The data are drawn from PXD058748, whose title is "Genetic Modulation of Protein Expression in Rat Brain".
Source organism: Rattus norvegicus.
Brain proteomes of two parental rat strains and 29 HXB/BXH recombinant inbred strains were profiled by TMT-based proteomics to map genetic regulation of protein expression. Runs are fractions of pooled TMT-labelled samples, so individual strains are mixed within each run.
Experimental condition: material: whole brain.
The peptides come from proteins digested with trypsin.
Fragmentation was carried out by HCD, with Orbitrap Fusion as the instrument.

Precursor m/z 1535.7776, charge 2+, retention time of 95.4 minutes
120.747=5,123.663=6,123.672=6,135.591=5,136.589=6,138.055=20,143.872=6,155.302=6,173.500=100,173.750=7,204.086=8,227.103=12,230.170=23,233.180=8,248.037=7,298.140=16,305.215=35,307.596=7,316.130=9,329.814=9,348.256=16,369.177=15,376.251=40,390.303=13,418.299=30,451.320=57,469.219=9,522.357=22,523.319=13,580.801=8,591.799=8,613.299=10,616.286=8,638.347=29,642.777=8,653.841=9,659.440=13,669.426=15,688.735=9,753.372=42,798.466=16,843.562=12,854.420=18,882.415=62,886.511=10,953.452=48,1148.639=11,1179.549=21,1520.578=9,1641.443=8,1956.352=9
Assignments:
451.320,y1
522.357,y2
669.426,y3
798.466,y4
376.251,b1
523.319,b2
638.347,b3
753.372,b4
882.415,b5
953.452,b6
1179.549,b8
348.256,a1
854.420,a5
227.103,int. PE
298.140,int. EAP
316.130,int. WE
369.177,int. PEAA
613.299,int. PSLWE
305.215,cleaved tag
Match: [TMTpro]-AFDDEAPEPEAAPSLWEIEFAK[TMTpro]
Certainty: 99%
PTMs: a TMTpro tag on the N-terminus and a TMTpro tag on K22; Molecular formula: C129[13C]14H210N26[15N]4O44; Monoisotopic mass: 3069.5468 Da; Mass error: -2.0 ppm; Share of listed intensity explained: 55%; Bonds covered: 11 of 21; Neutral mass: 3069.541 Da